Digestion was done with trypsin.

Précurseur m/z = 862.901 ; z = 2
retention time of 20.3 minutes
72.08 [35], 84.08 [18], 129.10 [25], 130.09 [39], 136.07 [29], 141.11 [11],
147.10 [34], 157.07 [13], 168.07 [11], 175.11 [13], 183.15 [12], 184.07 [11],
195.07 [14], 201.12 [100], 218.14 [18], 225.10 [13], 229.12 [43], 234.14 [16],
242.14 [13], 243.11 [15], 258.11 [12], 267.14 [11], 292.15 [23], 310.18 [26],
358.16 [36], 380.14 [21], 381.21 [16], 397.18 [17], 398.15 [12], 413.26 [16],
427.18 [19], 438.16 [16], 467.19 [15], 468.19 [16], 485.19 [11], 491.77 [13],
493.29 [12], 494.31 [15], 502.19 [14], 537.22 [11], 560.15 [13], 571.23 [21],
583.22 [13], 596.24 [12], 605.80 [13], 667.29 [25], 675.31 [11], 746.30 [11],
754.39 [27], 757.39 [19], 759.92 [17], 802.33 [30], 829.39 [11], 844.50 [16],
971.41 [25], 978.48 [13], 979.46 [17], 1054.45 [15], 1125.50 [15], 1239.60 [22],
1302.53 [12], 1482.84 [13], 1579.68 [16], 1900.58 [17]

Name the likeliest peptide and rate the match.
DIEQNFSHMEALYK (99%)

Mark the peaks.
310.18: y2
494.31: y4
754.39: y6
978.48: y8
1125.50: y9
1239.60: y10
229.12: b2
358.16: b3
971.41: b8
1302.53: b11
129.10: y1-H2O
130.09: y1-NH3
675.31: y11-H2O^2
583.22: b5-NH3
201.12: a2
380.14: int. HME-H2O
398.15: int. HME
136.07: Y immonium

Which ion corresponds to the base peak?
The ion a2 accounts for m/z 201.12: the first 2 residues (DI), charge 1+, minus CO.